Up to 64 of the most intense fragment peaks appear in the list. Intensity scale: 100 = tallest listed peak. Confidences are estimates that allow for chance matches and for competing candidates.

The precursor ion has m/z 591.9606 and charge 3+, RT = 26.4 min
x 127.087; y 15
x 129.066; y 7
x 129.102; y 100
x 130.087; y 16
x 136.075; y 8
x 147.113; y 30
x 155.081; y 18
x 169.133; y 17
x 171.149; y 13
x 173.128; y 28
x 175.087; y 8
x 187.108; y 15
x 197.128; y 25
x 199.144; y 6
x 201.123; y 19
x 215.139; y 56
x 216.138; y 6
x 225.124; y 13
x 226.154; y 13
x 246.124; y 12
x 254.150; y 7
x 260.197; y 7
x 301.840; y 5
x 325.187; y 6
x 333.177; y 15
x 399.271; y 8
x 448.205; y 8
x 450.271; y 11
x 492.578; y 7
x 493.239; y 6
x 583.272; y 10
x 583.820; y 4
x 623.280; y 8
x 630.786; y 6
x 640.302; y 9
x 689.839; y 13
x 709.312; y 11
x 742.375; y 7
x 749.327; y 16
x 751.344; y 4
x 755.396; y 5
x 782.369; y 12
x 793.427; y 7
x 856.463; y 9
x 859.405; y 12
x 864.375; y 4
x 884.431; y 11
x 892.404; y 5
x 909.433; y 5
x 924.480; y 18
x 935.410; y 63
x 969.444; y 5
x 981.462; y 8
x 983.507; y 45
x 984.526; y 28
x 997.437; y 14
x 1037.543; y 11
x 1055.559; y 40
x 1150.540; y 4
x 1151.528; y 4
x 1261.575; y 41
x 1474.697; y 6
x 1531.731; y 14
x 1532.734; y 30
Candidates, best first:
#1 EIGPVQSKPENFDGEK (prob. 99%)
PTMs: none
Formula: C77H120N20O28
Calculated mass: 1772.8581 Da
Precursor error: +1.1 ppm
Bond coverage: 8 of 15
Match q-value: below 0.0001
Protein: Uncharacterized protein (SMACR_00508, A0A8S9A3A0)
Location: 37-52
Organism: Sordaria macrospora
Neutral mass: 1772.860 Da
Peak labels:
- 129.102: y1-18
- 130.087: y1-17
- 147.113: y1
- 215.139: a2
- 225.124: b2-18
- 254.150: int(GPV)
- 325.187: int(PVQ)
- 333.177: y3
- 448.205: y4
- 630.786: y11-18^2
- 709.312: y6
- 935.410: y8
- 1150.540: y10
- 1261.575: y11-17
- 1474.697: y13
- 1531.731: y14

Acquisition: Species sampled: Sordaria macrospora. Sample details: strain: R19027 (wild type); genotype: wild type; genome: PRJNA391581; material: mycelium; time: 7 days; medium: BMM liquid medium; method: trypsin digestion, pH 8. Proteins were digested with trypsin.